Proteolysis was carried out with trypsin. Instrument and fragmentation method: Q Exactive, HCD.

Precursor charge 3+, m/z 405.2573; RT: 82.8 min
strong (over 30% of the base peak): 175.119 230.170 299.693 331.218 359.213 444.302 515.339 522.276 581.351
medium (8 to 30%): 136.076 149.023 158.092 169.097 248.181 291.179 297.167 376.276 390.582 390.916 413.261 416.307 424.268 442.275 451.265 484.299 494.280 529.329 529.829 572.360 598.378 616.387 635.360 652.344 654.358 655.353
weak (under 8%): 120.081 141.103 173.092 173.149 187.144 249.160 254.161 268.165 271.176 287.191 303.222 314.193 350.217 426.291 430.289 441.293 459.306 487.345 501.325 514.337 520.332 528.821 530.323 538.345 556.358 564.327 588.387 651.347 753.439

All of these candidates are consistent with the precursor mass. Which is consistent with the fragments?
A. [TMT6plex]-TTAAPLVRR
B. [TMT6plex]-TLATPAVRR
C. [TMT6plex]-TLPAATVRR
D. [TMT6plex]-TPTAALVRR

[TMT6plex]-TLATPAVRR, labeled B.

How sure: high, 99%
Labelled peaks: 175.119: y1 | 444.302: b2 | 515.339: b3 | 230.170: intact tag | 331.218: b1 | 299.693: y5++ | 581.351: y5-NH3 | 598.378: y5 | 442.275: y8++ | 484.299: y4-NH3 | 291.179: y5-NH3++ | 158.092: y1-NH3 | 616.387: b4 | 424.268: internal-PAVR | 416.307: a2 | 169.097: internal-PA | 413.261: y3-NH3 | 430.289: y3 | 350.217: y6++ | 268.165: internal-PAV | 501.325: y4 | 141.103: internal-PA-CO | 426.291: b2-H2O | 173.092: internal-AT | 303.222: a1 | 487.345: a3 | 753.439: y7-NH3 | 520.332: b8++ | 314.193: y2-NH3